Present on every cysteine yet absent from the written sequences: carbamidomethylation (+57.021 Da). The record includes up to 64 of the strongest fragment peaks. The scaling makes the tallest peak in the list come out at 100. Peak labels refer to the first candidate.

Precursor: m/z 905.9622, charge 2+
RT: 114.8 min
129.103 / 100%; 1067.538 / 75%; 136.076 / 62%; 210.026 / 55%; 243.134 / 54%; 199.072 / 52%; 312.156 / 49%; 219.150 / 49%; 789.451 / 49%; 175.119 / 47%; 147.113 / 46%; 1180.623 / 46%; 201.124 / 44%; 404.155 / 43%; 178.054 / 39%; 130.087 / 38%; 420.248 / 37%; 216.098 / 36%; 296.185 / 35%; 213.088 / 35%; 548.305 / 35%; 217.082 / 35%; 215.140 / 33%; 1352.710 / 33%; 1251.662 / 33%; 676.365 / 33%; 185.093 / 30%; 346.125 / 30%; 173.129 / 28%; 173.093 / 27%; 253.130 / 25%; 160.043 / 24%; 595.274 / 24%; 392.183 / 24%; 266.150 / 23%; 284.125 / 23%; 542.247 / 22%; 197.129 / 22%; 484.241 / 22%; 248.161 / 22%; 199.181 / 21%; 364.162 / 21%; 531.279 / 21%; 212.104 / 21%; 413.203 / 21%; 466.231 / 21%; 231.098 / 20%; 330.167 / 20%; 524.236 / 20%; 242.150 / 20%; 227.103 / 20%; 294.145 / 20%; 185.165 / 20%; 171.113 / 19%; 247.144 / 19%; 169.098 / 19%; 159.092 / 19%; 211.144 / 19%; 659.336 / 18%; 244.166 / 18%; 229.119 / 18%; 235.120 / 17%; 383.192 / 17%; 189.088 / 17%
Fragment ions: 147.113 is y1, 248.161 is y2, 420.248 is y4, 548.305 is y5, 676.365 is y6, 789.451 is y7, 1067.538 is y9, 1180.623 is y10, 1251.662 is y11, 1352.710 is y12, 217.082 is b2, 330.167 is b3, 129.103 is y1-H2O, 130.087 is y1-NH3, 531.279 is y5-NH3, 659.336 is y6-NH3, 199.072 is b2-H2O, 312.156 is b3-H2O, 542.247 is b5-H2O, 189.088 is a2, 392.183 is int LYD, 136.076 is imm(Y)
Top hit: ESLETALYDLQQTATK
ID confidence: almost certain
Alternatives: nothing close
Mass error: +5.6 ppm
Share of listed intensity explained: 43%
Cleavages seen: 12 of 15
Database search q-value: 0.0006

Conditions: Protease used: trypsin. The peptide ions were fragmented by HCD; the mass spectrometer was Q Exactive.